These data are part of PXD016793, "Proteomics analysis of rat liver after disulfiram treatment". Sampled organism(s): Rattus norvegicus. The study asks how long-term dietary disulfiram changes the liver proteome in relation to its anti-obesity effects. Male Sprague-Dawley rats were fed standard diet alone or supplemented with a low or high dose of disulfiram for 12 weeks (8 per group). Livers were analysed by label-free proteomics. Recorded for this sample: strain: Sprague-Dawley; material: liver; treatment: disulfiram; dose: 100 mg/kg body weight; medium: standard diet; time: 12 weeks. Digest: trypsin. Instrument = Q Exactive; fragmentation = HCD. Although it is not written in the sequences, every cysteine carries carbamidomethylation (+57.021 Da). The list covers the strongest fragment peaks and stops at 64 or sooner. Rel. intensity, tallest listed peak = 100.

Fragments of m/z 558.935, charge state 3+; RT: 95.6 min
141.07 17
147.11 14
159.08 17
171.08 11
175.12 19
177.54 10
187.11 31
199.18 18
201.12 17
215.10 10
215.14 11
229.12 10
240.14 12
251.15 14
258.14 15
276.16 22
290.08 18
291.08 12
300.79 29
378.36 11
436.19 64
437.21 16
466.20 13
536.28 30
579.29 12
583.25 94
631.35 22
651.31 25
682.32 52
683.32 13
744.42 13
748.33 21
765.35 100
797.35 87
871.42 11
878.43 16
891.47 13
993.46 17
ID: GELHVDNIDVFCEK
Est. probability: 90%
Other contenders: nothing close
Intensity explained: 75%; Cleavages seen: 10 of 13; Neutral mass: 1673.783 Da; Residues the ladder does not order: G1-H4
Fragment matches: 765.35 [b7], 583.25 [y4], 797.35 [y6], 436.19 [y3], 682.32 [y5], 187.11 [VD-CO internal], 536.28 [b5], 651.31 [b6], 276.16 [y2], 748.33 [b7-NH3], 290.08 [CE internal], 159.08 [a2], 201.12 [ID-CO internal], 993.46 [b9], 878.43 [b8], 437.21 [b4], 258.14 [y2-H2O], 147.11 [y1], 251.15 [LH internal], 466.20 [HVDN internal], 229.12 [ID internal], 215.10 [VD internal]